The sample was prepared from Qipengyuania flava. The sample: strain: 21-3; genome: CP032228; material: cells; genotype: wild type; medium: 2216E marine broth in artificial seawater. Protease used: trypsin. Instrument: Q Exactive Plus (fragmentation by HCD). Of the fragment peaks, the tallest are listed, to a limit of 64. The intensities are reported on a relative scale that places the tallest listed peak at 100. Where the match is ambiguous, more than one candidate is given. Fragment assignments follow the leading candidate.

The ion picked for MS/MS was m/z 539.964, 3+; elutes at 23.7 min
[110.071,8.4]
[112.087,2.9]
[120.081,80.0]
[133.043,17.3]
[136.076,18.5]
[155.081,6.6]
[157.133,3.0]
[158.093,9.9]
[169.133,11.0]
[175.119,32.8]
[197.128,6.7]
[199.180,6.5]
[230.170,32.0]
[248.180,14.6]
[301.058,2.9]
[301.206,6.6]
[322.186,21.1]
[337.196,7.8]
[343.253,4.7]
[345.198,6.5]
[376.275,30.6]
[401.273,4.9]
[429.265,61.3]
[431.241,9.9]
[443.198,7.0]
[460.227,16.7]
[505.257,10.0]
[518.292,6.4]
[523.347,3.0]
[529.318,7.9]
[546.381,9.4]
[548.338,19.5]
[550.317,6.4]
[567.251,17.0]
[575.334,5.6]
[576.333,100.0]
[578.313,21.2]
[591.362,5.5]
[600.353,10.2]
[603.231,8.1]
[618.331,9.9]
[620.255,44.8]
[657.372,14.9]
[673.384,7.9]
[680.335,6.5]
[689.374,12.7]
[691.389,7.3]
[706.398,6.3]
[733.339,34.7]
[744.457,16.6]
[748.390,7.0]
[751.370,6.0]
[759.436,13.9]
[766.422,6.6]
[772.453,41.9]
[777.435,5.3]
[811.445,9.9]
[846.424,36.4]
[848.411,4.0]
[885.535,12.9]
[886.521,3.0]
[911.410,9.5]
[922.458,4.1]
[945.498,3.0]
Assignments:
576.333	b3
120.081	Imm-F
429.265	b2
620.255	y5
772.453	b5
846.424	y7
733.339	y6
175.119	y1
230.170	tag ion
548.338	a3
133.043	Imm-C(cam)
460.227	y4
744.457	a5
885.535	b6
169.133	internal-PV-CO
158.093	y1-NH3
603.231	y5-NH3
673.384	b4
443.198	y4-NH3
197.128	internal-PV
301.206	b1
401.273	a2
945.498	y8
112.087	Imm-R-NH3
Candidate: [TMT6plex]-AQFPVLLC[Carbamidomethyl]NGNR
Confidence in the match: 99%
Close rivals: none found
Mods: a TMT 6/10/11-plex tag on the N-terminus and carbamidomethylation on C8
Elemental formula: C68[13C]4H117N20[15N]O19S
Matched intensity: 62%
Backbone bonds with an ion: 9 of 11
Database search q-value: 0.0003
Precursor neutral mass: 1616.870 Da
Residues whose order the peaks leave open: N9-N11